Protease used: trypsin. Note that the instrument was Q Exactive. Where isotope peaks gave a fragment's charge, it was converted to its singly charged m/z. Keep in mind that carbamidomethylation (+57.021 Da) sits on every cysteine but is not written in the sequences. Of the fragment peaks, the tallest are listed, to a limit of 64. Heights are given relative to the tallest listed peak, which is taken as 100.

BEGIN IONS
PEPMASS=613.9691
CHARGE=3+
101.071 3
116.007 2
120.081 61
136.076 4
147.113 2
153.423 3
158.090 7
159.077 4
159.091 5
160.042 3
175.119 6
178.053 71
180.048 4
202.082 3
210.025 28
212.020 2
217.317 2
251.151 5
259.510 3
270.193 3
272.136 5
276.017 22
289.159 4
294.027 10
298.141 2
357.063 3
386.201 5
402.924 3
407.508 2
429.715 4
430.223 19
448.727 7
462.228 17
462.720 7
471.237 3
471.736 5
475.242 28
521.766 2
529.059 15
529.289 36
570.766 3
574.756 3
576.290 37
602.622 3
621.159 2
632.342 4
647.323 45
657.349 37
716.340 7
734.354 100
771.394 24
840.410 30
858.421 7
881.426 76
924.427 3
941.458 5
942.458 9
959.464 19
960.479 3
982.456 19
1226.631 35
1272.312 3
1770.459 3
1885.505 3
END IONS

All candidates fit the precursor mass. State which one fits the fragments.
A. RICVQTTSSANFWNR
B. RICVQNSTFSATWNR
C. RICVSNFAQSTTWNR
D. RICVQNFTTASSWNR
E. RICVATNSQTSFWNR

It's B: RICVQNSTFSATWNR.

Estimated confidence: near certain, 99%
What each peak is:
ion	m/z
imm. Q	101.071
imm. F	120.081
y1-NH3	158.090
int. SA	159.077
imm. W	159.091
y1	175.119
int. NS	202.082
b2	270.193
y2-NH3	272.136
y2	289.159
b6 2+	386.201
b7 2+	429.715
b3	430.223
b8-H2O 2+	471.237
y3	475.242
b4	529.289
y4	576.290
y5	647.323
b5	657.349
y6-H2O	716.340
y6	734.354
b6	771.394
b7-H2O	840.410
b7	858.421
y7	881.426
b8-H2O	941.458
b8-NH3	942.458
b8	959.464
y8	982.456